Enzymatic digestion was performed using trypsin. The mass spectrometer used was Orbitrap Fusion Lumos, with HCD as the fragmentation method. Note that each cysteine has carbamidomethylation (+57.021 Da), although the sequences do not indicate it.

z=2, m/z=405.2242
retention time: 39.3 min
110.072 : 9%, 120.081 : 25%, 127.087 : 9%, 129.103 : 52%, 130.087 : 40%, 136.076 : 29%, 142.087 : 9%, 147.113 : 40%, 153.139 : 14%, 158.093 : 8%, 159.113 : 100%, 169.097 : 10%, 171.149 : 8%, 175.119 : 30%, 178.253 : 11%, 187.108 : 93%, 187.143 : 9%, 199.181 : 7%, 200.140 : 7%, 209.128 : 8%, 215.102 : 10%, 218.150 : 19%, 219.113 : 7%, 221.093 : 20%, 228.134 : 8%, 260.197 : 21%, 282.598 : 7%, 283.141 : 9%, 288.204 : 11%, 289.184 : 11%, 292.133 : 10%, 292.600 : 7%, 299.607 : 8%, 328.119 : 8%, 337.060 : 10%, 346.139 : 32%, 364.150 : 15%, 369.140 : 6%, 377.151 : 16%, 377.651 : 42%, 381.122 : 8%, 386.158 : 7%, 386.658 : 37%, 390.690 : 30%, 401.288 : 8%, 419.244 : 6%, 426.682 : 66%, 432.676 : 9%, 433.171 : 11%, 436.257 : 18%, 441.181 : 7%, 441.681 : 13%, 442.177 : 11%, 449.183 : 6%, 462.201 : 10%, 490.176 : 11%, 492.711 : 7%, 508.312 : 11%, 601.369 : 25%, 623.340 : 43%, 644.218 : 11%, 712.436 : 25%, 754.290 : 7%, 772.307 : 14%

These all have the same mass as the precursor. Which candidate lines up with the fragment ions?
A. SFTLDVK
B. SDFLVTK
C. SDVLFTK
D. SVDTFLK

Answer: D

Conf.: probable
Ion assignments: [(159.113, "a2"), (187.108, "b2"), (129.103, "y1-H2O"), (623.340, "y5"), (147.113, "y1"), (130.087, "y1-NH3"), (346.139, "int DTF-H2O"), (120.081, "F immonium"), (260.197, "y2"), (364.150, "int DTF"), (508.312, "y4"), (169.097, "b2-H2O")]